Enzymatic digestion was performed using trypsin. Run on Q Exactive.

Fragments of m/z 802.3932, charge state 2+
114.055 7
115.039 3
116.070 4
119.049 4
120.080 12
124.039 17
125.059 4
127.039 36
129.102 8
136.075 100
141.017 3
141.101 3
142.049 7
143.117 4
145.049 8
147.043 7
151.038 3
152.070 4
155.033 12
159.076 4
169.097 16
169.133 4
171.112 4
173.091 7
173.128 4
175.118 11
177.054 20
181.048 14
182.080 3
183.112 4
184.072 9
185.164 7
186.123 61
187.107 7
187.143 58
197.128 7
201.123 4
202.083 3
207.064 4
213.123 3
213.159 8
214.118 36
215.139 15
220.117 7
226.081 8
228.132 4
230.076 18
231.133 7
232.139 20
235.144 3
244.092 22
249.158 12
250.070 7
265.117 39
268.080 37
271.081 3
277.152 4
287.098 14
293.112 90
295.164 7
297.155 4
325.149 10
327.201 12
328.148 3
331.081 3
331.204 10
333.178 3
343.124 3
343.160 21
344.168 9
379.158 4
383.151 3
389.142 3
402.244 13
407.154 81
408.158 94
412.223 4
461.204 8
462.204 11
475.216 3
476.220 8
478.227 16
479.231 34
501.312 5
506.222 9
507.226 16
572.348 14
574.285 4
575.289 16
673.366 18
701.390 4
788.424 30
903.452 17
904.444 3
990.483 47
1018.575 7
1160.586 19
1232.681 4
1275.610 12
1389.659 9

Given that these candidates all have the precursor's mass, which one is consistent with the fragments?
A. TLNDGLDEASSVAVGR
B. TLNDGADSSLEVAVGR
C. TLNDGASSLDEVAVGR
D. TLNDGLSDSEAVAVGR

Answer: D, TLNDGLSDSEAVAVGR.

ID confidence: 99%
Assignments: 175.118 is y1, 187.143 is a2, 197.128 is b2-H2O, 215.139 is b2, 232.139 is y2, 331.204 is y3, 402.244 is y4, 501.312 is y5, 572.348 is y6, 701.390 is y7, 788.424 is y8, 903.452 is y9, 990.483 is y10, 1160.586 is y12, 1275.610 is y13, 1389.659 is y14